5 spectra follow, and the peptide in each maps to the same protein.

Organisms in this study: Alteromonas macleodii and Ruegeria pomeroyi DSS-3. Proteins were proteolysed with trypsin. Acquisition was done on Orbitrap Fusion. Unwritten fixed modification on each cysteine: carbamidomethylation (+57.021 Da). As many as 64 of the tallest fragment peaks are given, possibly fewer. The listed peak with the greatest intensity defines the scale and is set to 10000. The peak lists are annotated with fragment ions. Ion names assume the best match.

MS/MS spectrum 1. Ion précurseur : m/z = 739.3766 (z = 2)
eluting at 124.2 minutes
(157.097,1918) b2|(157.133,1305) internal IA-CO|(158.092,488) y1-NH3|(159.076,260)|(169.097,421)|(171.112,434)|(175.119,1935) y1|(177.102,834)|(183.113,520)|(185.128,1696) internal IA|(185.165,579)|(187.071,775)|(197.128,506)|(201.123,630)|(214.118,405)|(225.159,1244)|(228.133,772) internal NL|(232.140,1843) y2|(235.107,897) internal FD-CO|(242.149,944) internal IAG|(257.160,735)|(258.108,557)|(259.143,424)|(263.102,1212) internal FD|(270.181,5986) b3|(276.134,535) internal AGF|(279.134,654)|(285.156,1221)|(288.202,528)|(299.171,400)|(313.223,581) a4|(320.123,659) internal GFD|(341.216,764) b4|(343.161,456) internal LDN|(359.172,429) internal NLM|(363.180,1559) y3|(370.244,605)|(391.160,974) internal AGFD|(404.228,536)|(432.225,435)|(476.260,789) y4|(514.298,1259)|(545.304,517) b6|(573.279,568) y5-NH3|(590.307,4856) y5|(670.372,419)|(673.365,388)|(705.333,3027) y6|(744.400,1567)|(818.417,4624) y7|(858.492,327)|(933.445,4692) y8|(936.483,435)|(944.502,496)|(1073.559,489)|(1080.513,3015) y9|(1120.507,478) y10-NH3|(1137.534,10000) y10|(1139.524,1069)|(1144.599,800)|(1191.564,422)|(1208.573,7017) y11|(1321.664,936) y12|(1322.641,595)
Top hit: GVIAGFDLDNLMGR
How sure: confident
Could also be: nothing close

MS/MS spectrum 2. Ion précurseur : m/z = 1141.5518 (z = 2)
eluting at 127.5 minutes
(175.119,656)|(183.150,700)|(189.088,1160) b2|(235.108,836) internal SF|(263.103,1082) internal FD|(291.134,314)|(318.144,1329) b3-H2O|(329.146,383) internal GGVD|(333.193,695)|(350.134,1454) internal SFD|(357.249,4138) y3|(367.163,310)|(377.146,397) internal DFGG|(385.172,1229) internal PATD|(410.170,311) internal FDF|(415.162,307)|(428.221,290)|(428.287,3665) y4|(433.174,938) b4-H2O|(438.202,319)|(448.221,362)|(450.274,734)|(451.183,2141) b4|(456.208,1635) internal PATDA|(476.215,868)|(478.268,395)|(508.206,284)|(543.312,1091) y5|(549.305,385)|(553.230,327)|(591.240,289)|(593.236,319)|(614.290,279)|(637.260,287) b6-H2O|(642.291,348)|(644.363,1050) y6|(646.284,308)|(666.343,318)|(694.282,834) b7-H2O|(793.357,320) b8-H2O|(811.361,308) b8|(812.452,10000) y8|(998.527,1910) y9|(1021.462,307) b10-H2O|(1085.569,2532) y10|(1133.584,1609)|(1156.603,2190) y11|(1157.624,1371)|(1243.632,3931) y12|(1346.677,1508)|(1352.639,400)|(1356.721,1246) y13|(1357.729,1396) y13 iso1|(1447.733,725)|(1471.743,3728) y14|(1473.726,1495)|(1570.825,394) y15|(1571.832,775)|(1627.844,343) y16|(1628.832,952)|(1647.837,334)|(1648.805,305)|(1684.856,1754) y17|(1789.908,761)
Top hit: TSFDFGGVDLSASWPATDAPLK
How sure: confident
Could also be: nothing close

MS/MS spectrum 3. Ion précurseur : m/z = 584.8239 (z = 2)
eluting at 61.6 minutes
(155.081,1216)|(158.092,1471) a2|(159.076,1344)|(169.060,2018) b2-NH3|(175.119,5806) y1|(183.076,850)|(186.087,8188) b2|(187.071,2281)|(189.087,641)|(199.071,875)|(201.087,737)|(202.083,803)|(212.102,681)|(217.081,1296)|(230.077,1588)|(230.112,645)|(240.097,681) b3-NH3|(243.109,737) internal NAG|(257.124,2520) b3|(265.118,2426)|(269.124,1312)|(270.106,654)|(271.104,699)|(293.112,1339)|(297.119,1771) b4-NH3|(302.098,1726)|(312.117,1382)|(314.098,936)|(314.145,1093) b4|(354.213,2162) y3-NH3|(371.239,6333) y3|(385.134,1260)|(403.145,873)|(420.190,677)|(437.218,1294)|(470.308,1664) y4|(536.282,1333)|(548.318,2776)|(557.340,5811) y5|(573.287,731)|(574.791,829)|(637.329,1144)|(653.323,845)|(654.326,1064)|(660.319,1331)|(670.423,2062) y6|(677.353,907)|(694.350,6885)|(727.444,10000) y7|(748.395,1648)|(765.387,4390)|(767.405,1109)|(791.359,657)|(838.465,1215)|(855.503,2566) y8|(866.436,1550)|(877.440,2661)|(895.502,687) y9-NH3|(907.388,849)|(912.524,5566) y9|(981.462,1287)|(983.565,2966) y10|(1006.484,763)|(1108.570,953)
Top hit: ANAGQGLSVPVR
How sure: confident
Could also be: nothing close
Probably co-isolated: ADDTAGTVFDR, charge 2, m/z 584.27; its peaks: b2 187.071, b3 302.098, b4 403.145, y4 536.282, y5 637.329, y6 694.350, y7 765.387, y8 866.436, y9 981.462

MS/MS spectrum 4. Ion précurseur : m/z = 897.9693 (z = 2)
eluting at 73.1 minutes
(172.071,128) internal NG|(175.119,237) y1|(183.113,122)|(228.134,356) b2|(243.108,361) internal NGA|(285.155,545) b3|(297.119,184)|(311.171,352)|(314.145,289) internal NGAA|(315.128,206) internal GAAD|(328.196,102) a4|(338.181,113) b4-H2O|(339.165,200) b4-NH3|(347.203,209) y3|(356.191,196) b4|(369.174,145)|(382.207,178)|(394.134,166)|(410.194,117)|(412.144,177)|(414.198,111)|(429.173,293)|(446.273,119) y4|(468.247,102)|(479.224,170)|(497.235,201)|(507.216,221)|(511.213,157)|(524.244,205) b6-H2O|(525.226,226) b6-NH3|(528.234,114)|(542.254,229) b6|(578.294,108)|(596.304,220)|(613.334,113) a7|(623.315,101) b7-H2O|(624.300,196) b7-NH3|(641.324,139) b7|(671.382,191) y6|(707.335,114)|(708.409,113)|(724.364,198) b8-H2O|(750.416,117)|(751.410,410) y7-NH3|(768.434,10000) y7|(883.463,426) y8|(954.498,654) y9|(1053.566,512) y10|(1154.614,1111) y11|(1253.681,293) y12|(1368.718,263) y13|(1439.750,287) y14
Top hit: LNGAADVTVADPPQVTAR
How sure: confident
Could also be: nothing close

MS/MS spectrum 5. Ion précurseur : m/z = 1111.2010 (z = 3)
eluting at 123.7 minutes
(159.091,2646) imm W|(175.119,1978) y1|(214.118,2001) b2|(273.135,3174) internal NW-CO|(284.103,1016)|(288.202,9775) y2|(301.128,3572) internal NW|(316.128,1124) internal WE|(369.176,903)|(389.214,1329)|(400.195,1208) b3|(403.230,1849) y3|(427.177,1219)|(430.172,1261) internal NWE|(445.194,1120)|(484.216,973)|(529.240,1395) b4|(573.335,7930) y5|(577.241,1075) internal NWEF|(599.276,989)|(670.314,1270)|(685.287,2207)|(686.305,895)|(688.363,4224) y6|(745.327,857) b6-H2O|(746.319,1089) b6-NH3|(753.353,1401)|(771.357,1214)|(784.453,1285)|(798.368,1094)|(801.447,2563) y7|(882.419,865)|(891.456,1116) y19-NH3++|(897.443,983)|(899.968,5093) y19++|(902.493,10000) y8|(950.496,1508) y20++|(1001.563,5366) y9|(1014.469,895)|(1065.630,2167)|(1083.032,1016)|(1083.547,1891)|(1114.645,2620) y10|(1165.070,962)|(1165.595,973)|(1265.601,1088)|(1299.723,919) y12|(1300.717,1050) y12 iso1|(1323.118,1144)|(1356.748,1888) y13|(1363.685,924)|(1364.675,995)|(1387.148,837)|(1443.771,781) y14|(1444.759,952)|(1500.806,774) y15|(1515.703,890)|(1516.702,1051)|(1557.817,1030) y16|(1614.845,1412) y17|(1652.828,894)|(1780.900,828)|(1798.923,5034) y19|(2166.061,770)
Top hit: VNWEFSPTGASGGAATPSGGGSGGQLVTLDGLDLR
How sure: probable
Could also be: nothing close

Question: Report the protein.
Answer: AsmA family protein (SPO0945, Q5LUV7, Ruegeria pomeroyi).

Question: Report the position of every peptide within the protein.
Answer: VNWEFSPTGASGGAATPSGGGSGGQLVTLDGLDLR (121-155), TSFDFGGVDLSASWPATDAPLK (167-188), LNGAADVTVADPPQVTAR (304-321), GVIAGFDLDNLMGR (481-494), ANAGQGLSVPVR (556-567).

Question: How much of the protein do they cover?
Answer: covered=101; length=645 residues; coverage=16%